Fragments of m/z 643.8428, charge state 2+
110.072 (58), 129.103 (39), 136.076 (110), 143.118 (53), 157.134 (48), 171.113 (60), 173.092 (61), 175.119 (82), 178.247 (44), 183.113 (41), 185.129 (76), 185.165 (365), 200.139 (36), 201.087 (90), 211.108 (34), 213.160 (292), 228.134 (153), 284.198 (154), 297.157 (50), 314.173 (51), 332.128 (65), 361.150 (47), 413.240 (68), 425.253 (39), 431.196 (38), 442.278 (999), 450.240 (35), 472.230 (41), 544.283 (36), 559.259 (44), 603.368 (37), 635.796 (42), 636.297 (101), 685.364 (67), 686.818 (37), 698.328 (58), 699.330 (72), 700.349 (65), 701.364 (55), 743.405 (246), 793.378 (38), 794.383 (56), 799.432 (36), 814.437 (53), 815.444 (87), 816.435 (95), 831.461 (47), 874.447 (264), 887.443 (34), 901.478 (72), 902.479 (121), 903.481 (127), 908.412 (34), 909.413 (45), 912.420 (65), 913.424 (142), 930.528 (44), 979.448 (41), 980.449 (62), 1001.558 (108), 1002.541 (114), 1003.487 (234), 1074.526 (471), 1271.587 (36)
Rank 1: VLAEMVSDPGIR
How sure: 0.99
Precursor mass error: +0.8 ppm
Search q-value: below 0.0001
Annotation: 442.278 is y4, 1074.526 is y10, 185.165 is a2, 213.160 is b2, 874.447 is y8, 743.405 is y7, 1003.487 is y9, 284.198 is b3, 201.087 is internal AE, 175.119 is y1, 185.129 is internal LA, 413.240 is b4, 332.128 is internal AEM, 173.092 is internal AE-28, 171.113 is internal GI, 143.118 is internal GI-28, 314.173 is internal LAE, 157.134 is internal LA-28, 425.253 is y4-17, 431.196 is internal AEMV, 544.283 is b5
Likely also present: REWPEVDITVSHEISK (3+, m/z 642.33): 472.230 is b3, 698.328 is b5, 799.432 is y7, 912.420 is b7

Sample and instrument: Sample organism: Moorella thermoacetica ATCC 39073. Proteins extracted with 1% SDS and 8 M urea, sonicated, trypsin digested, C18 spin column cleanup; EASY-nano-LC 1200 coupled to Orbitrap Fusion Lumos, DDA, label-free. The digesting enzyme was trypsin. Run on Orbitrap Fusion Lumos, fragmented with HCD.